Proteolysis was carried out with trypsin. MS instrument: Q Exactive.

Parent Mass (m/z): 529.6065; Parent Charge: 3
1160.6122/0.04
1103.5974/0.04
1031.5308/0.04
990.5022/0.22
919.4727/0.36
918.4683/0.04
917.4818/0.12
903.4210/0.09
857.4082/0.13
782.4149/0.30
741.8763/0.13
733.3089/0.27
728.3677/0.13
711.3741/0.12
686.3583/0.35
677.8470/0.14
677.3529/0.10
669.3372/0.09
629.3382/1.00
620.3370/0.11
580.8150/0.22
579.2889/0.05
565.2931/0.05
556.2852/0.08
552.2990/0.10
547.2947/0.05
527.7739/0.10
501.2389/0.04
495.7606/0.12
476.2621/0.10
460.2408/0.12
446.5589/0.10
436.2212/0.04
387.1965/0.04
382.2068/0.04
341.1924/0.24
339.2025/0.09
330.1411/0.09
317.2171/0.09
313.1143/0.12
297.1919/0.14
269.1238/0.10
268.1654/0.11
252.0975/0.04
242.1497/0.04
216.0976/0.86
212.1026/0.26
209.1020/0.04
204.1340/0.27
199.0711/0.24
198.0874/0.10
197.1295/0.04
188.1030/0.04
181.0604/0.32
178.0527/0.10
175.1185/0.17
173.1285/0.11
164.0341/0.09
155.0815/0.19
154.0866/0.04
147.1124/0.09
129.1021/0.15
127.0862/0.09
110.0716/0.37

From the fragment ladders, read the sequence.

The uncharged mass of the precursor at m/z 529.6065 (3+) is 1585.798 Da.

y ladder (C-terminus first), start = water + proton (19.018):
y1 147.1124: +128.0946 = K
y2 204.1340: +57.0216 = G
y3 341.1924: +137.0584 = H
y ion 711.3741: +370.1817 = residues not identified by this step
y ion 782.4149: +71.0408 = A
y ion 919.4727: +137.0578 = H
y ion 990.5022: +71.0295 = A
y ion 1103.5974: +113.0952 = L/I
y ion 1160.6122: +57.0148 = G
Difference between MH+ and the last y ion: 426.19 = residues not identified by this step

b ladder, read from the N-terminal end, beginning with a proton (1.007):
b2 216.0976: +215.0903 = a gap that could be N + T, or Q + S
b3 330.1411: +114.0435 = N

Given the precursor mass, the b ion at 330.1411 and the y ion at 1160.6122 break bonds that are 97.06 apart: P

Putting the steps together: <gap 215.0903>NPGLAHA<gap 370.1817>HGK. This is not a full sequence. I and L are not distinguished.

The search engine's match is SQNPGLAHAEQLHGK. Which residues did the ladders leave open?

- SQ: calculated 215.091, observed 215.0903
- EQL: calculated 370.185, observed 370.1817
The whole peptide comes to 1585.796 Da, against 1585.798 measured.

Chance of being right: 99%
Fragment matches: y12++ = 629.3382, b2 = 216.0976, imm. H = 110.0716, y8 = 919.4727, y13++ = 686.3583, y7 = 782.4149, y2 = 204.1340, int NP = 212.1026, y3 = 341.1924, b2-NH3 = 199.0711, y11++ = 580.8150, y9 = 990.5022, int PG = 155.0815, y1-H2O = 129.1021, y13-NH3++ = 677.8470, y14-NH3++ = 741.8763, b3-NH3 = 313.1143, y8++ = 460.2408, y9++ = 495.7606, y6 = 711.3741, int PGL = 268.1654, y12-H2O++ = 620.3370, y13-H2O++ = 677.3529, y10++ = 552.2990, int NPG = 269.1238, b2-H2O = 198.0874, int PGLAH = 476.2621, int PG-CO = 127.0862, y1 = 147.1124, b3 = 330.1411, int PGLA = 339.2025, b6-H2O = 579.2889, int PGLAHA = 547.2947, int AH = 209.1020, y10 = 1103.5974, int QL = 242.1497, int NPGL = 382.2068, y11 = 1160.6122, a2 = 188.1030